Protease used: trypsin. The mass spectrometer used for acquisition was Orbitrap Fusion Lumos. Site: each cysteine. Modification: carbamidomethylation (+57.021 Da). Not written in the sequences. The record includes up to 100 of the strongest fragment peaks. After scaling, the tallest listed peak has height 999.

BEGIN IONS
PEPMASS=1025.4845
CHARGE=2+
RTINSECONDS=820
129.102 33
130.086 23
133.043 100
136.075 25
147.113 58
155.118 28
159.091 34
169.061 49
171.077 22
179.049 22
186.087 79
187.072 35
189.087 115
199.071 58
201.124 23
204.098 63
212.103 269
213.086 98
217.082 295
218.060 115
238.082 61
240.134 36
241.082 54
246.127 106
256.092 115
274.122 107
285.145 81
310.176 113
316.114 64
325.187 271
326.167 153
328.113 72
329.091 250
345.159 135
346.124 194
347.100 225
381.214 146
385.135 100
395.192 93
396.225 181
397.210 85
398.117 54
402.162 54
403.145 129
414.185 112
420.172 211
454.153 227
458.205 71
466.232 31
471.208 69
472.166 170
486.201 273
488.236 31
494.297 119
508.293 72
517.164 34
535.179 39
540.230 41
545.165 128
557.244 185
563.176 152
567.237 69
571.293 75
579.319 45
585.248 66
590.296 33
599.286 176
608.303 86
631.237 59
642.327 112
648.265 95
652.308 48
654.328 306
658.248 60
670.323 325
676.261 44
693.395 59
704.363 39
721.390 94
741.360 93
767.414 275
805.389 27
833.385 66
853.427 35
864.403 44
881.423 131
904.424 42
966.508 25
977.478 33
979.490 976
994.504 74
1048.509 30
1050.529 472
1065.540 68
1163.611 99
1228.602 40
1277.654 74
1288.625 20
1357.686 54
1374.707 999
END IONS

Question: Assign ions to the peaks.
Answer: y1-H2O 129.102 | y1-NH3 130.086 | imm. C(cam) 133.043 | imm. Y 136.075 | y1 147.113 | int. EG-H2O 169.061 | int. EG 187.072 | a2 189.087 | b2-H2O 199.071 | int. PN 212.103 | int. PD 213.086 | b2 217.082 | int. GC 218.060 | int. CI-CO 246.127 | int. CI 274.122 | y2 310.176 | int. EEG 316.114 | int. IPN 325.187 | b3-H2O 328.113 | int. EGC-H2O 329.091 | int. CIA 345.159 | b3 346.124 | int. EGC 347.100 | y3 381.214 | b4-H2O 385.135 | int. PNIA 396.225 | int. IAPD 397.210 | b4 403.145 | int. PDIC 486.201 | y4 494.297 | a5 535.179 | b5-H2O 545.165 | b5 563.176 | int. PDICI 599.286 | int. PNIAPD 608.303 | a6 648.265 | y5 654.328 | b6-H2O 658.248 | int. PDICIA 670.323 | b6 676.261 | y6 767.414 | y8 979.490 | y9 1050.529 | y10 1163.611 | y11 1277.654 | y12-NH3 1357.686 | y12 1374.707

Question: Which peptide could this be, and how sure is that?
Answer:
1. SEEGCIPNIAPDICIAYK (99%)

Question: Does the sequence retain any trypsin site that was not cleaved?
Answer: No.

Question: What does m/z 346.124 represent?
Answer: m/z 346.124 is labelled b3, which refers to the first 3 residues (SEE), charge 1+.

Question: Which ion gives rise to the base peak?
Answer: The ion observed at m/z 1374.707 is y12. It represents the last 12 residues (PNIAPDICIAYK), charge 1+.

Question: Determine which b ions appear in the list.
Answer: b2, b3, b4, b5 and b6.